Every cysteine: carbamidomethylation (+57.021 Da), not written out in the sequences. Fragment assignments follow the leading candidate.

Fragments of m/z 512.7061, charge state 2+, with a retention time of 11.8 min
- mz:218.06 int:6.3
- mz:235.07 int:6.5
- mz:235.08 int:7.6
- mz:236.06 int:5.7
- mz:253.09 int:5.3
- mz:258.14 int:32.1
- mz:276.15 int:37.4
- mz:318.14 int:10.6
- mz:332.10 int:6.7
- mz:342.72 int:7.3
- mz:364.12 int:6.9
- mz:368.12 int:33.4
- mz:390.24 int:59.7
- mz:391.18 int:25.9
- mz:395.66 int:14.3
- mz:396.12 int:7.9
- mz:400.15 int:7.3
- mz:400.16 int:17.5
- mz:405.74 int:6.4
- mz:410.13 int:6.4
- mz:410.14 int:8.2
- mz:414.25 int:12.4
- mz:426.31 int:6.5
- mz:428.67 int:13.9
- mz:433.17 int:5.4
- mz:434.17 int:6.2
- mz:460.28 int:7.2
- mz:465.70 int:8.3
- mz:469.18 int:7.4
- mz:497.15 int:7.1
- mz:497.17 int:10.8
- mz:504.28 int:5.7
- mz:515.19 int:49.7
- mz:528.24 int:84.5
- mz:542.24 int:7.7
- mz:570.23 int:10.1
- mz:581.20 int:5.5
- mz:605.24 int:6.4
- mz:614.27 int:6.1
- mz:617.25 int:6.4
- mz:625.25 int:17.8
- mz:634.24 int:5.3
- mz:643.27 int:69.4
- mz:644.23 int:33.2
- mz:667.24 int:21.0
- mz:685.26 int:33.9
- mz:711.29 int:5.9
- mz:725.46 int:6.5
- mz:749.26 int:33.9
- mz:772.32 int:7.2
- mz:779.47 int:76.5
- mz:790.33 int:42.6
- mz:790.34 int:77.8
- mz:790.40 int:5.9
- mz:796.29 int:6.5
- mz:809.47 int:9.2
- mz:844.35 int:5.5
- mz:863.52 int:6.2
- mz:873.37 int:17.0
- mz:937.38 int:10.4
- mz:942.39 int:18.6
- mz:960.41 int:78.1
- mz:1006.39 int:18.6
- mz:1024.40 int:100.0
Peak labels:
276.15  y2+ +EK
391.18  y3+ +D
528.24  y4+ +H
643.27  y5+ +D
790.33  y6+ +F
937.38  y7+ +M(ox)
469.18  y7++
235.07  b2+ +SM(ox)
497.17  b4+ +FD
634.24  b5+ +H
749.26  b6+ +D
258.14  y2-H2O+
625.25  y5-H2O+
772.32  y6-H2O+
873.37  y7-CH4SO+
318.14  b3-CH4SO+
433.17  b4-CH4SO+
570.23  b5-CH4SO+
685.26  b6-CH4SO+
1024.40  precursor+
368.12  internal-DHD
400.16  internal-FDH
515.19  internal-FDHD
Call: SM(ox)FDHDEK
Estimated probability: 99%
PTMs: oxidation on M2
Formula: C42H61N11O17S
Mass error: +0.9 ppm
Share of listed intensity explained: 52%
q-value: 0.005
Species: Caulobacter vibrioides
Neutral mass: 1023.398 Da
Residues whose order the peaks leave open: E7-K8

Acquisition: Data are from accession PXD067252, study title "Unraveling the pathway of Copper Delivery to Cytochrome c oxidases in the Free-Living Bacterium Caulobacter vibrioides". Organism(s): Caulobacter vibrioides NA1000. Sample details: strain: NA1000; material: whole cells. The peptides come from proteins digested with trypsin. Instrument | timsTOF Pro.